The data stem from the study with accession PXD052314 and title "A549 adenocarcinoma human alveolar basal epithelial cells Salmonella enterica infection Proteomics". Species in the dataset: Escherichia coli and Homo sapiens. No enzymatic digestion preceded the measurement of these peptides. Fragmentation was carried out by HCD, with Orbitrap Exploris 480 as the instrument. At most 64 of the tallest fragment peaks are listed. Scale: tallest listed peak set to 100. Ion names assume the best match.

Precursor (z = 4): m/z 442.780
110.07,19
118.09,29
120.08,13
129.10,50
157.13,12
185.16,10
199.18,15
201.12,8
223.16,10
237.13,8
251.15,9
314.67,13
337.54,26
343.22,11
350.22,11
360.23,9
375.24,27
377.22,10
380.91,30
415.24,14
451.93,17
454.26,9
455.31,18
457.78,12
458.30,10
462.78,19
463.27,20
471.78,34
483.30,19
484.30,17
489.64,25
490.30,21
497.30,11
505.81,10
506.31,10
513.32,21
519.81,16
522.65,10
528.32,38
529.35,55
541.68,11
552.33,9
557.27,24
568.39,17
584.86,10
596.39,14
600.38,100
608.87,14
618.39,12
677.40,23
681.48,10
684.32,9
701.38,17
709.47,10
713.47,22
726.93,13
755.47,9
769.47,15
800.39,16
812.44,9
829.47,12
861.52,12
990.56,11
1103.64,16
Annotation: y1 (118.09) | y5 (529.35) | y6 (600.38) | y7 (713.47) | b5 (701.38) | b6 (829.47) | b6++ (415.24) | b7++ (471.78) | b8++ (528.32) | b9++ (584.86) | b12+++ (489.64) | b13++ (769.47) | b13+++ (513.32) | b6-NH3 (812.44) | b7-H2O++ (462.78) | b7-NH3++ (463.27) | b8-NH3++ (519.81)
Best hit: KRTWEKLLLAARAIV
Assignment confidence: 99%
Modified residues: none
Elemental formula: C82H142N24O19
Monoisotopic mass: 1767.0883 Da
Cleavages seen: 9 of 14
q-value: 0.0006
Neutral mass: 1767.091 Da
Order not fixed by the main ion series: K1-E5, A11-R12